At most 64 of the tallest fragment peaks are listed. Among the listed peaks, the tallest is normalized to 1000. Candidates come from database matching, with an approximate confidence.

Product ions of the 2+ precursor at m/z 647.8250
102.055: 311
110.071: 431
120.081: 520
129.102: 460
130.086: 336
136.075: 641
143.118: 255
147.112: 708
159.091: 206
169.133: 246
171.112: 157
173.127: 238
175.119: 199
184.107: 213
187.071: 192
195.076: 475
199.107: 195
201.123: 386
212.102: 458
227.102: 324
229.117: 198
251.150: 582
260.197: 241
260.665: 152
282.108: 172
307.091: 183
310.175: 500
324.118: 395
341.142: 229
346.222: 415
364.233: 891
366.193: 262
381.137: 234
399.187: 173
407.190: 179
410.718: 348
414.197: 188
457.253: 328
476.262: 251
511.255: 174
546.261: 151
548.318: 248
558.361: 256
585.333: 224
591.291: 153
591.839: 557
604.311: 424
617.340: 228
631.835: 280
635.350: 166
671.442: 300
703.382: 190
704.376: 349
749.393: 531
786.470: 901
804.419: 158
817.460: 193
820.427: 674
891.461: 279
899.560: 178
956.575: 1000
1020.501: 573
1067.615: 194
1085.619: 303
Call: GESGFILDGFPR (very likely, 90%)
PTMs: none | Elemental formula: C59H87N15O18 | Monoisotopic mass: 1293.6354 Da | Mass error: +0.1 ppm | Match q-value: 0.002 | Measured neutral mass: 1293.635 Da
Fragment assignments:
102.06 → Imm-E
120.08 → Imm-F
175.12 → y1
187.07 → b2
476.26 → y4
591.29 → y5
704.38 → y6
817.46 → y7
Probably co-isolated: HLIPSSNAVESTVFFYK (3+), giving y1 147.11, b2 251.15, y2 310.18, b3 364.23, b5 548.32, y4 604.31, b6 635.35, y5 703.38, b7 749.39, y7 891.46, y8 1020.50

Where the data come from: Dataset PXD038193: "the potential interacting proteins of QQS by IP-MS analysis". Origin (species): Arabidopsis thaliana. The sample: material: anthers; time: flower stage 12-15; genotype: wild type; extract: anti-FLAG immunoprecipitation. The protein sample was treated with trypsin for digestion. Instrument: LTQ; fragmentation: HCD.